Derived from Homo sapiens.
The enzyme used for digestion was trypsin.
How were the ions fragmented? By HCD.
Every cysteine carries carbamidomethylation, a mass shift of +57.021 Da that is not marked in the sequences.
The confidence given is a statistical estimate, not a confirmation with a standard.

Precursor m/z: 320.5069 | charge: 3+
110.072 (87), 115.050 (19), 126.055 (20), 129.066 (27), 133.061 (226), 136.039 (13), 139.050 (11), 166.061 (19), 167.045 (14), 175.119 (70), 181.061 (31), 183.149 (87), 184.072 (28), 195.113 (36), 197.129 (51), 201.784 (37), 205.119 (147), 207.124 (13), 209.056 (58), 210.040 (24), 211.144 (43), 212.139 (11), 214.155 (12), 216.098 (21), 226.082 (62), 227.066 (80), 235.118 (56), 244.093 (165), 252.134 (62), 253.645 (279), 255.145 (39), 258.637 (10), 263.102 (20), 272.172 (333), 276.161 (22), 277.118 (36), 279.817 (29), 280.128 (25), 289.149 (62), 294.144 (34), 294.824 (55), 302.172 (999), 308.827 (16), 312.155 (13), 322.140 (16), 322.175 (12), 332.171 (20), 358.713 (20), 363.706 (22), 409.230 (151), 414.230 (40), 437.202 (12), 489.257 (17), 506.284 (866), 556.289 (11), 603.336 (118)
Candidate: DQLPPHPR - secure, 99%
Formula: C42H66N14O12
Theoretical neutral mass: 958.4985 Da
Explained intensity: 79%
Backbone bonds with an ion: 6 of 7
Source protein: GAS2-like protein 1 (GAS2L1, Q99501)
Order not fixed by the main ion series: D1-Q2
Peak labels: {"110.072": "imm. H", "175.119": "y1+", "183.149": "internal-LP-CO", "195.113": "internal-PP", "201.784": "y5+++", "205.119": "y3++", "207.124": "internal-PH-CO", "211.144": "internal-LP", "216.098": "a2+", "226.082": "b2-H2O+", "227.066": "b2-NH3+", "235.118": "internal-PH", "244.093": "b2+", "253.645": "y4++", "255.145": "y2-NH3+", "272.172": "y2+", "302.172": "y5++", "332.171": "internal-PPH", "358.713": "y6++", "409.230": "y3+", "414.230": "y7-NH3++", "437.202": "b4-NH3+", "489.257": "y4-NH3+", "506.284": "y4+", "603.336": "y5+"}